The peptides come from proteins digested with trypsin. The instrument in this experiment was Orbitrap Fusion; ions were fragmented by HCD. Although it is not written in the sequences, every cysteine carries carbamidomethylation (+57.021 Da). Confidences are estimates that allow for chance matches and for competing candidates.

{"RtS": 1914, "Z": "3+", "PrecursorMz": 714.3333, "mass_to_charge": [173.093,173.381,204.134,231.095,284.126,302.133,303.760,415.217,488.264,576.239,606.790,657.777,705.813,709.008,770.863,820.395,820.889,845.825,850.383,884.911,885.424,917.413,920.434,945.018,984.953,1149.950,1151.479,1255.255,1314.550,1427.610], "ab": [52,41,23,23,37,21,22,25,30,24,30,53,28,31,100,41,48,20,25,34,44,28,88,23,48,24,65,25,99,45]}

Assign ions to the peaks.
204.134 -> y2 +GK | 488.264 -> y4 +HF | 917.413 -> y8 | 1151.479 -> y10 +SM(ox) | 576.239 -> y10++ | 1314.550 -> y11 +Y | 657.777 -> y11++ | 1427.610 -> y12 +L | 770.863 -> y13++ +I | 820.395 -> y14++ +V | 884.911 -> y15++ +E | 920.434 -> y16++ +A | 984.953 -> y17++ +E | 173.093 -> b2 +AT | 302.133 -> b3 +E | 705.813 -> y12-NH3++ | 284.126 -> b3-H2O

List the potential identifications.
ATEAEVILYSM(ox)DNEAHFGK [0.99]

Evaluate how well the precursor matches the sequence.
Theoretical m/z = 714.3334, thus error = -0.1 ppm.

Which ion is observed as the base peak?
m/z 770.863 = y13++; the last 13 residues (ILYSMDNEAHFGK), charge 2+.

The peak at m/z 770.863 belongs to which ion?
The ion y13++ accounts for m/z 770.863: the last 13 residues (ILYSMDNEAHFGK), charge 2+.

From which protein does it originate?
Type I restriction enzyme EcoKI subunit R (FEAC_19760, A0A0D8FT05), residues 374 to 392 (other genes whose proteins hold it: 1).